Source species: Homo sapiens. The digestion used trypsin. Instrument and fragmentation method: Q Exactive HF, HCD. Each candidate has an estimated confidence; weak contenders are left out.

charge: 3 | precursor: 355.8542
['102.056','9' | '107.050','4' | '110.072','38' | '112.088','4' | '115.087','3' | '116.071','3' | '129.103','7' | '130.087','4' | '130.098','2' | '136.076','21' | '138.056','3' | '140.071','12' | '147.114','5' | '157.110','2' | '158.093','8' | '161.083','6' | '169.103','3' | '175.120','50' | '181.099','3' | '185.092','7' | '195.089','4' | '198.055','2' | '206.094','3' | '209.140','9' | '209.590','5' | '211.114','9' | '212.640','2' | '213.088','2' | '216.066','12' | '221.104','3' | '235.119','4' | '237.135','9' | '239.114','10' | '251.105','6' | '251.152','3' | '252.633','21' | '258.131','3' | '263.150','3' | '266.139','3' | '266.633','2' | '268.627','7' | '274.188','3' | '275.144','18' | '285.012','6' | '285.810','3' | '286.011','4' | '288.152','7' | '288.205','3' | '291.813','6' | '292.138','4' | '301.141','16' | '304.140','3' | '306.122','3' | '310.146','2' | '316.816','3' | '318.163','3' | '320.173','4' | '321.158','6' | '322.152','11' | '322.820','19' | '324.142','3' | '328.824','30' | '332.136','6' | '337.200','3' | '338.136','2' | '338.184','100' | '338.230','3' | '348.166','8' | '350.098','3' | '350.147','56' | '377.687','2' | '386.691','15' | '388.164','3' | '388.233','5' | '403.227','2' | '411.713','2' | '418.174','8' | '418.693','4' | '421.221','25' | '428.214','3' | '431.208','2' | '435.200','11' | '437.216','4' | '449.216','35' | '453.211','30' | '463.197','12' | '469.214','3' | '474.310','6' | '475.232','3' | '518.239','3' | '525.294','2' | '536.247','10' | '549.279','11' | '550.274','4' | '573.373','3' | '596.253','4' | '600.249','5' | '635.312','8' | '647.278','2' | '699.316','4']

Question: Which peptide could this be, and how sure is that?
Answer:
  HPSVNQEVR (confidence 95%)

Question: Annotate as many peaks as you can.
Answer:
E immonium 102.056
H immonium 110.072
R-NH3 immonium 112.088
y1-H2O 157.110
y1-NH3 158.093
y1 175.120
b4++ 211.114
b2 235.119
y2 274.188
b3-H2O 304.140
b3 322.152
y3 403.227
b4 421.221
b8-H2O++ 437.216
b5-NH3 518.239

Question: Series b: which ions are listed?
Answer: b2, b3 and b4.

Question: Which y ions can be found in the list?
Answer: y1, y2 and y3.

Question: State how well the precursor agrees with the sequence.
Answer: Calculation gives m/z 355.8527, hence an error of +4.2 ppm.

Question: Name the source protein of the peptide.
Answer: Metal transporter CNNM3 (CNNM3, Q8NE01), residues 527 to 535.